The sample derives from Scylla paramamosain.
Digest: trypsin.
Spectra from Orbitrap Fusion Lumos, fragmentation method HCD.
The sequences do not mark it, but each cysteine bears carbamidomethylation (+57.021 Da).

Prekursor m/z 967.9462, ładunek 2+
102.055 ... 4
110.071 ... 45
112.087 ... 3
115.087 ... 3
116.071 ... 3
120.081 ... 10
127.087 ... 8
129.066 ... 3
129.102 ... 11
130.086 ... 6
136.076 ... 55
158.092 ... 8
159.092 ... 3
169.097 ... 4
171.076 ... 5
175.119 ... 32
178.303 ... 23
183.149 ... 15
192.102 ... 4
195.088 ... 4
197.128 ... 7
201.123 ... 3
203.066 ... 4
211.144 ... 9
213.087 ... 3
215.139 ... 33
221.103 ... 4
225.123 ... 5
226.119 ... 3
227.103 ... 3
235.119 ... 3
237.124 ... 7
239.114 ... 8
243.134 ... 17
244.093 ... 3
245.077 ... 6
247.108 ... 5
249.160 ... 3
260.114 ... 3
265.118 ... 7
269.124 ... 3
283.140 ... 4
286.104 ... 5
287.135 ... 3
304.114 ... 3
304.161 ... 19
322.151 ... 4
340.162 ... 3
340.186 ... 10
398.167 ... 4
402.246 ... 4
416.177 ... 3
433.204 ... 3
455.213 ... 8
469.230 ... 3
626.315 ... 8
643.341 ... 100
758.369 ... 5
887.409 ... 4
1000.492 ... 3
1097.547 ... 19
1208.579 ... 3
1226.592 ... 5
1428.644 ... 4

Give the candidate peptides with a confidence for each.
#1 ELYTSDEPIEDPIEER: 0.99

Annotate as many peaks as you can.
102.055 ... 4 a1
110.071 ... 45 ?
112.087 ... 3 immonium R-17
115.087 ... 3 ?
116.071 ... 3 ?
120.081 ... 10 ?
127.087 ... 8 ?
129.066 ... 3 ?
129.102 ... 11 ?
130.086 ... 6 ?
136.076 ... 55 immonium Y
158.092 ... 8 y1-17
159.092 ... 3 ?
169.097 ... 4 ?
171.076 ... 5 ?
175.119 ... 32 y1
178.303 ... 23 ?
183.149 ... 15 int PI-28
192.102 ... 4 ?
195.088 ... 4 ?
197.128 ... 7 ?
201.123 ... 3 ?
203.066 ... 4 int SD
211.144 ... 9 int PI
213.087 ... 3 int DP
215.139 ... 33 a2
221.103 ... 4 ?
225.123 ... 5 b2-18
226.119 ... 3 ?
227.103 ... 3 int EP
235.119 ... 3 ?
237.124 ... 7 int YT-28
239.114 ... 8 ?
243.134 ... 17 b2
244.093 ... 3 ?
245.077 ... 6 int DE
247.108 ... 5 int YT-18
249.160 ... 3 ?
260.114 ... 3 ?
265.118 ... 7 int YT
269.124 ... 3 ?
283.140 ... 4 ?
286.104 ... 5 int TSD-18
287.135 ... 3 y2-17
304.114 ... 3 int TSD
304.161 ... 19 y2
322.151 ... 4 ?
340.162 ... 3 ?
340.186 ... 10 int EPI
398.167 ... 4 ?
402.246 ... 4 ?
416.177 ... 3 y3-17
433.204 ... 3 y3
455.213 ... 8 int DEPI
469.230 ... 3 int EPIE
626.315 ... 8 y5-17
643.341 ... 100 y5
758.369 ... 5 y6
887.409 ... 4 y7
1000.492 ... 3 y8
1097.547 ... 19 y9
1208.579 ... 3 y10-18
1226.592 ... 5 y10
1428.644 ... 4 y12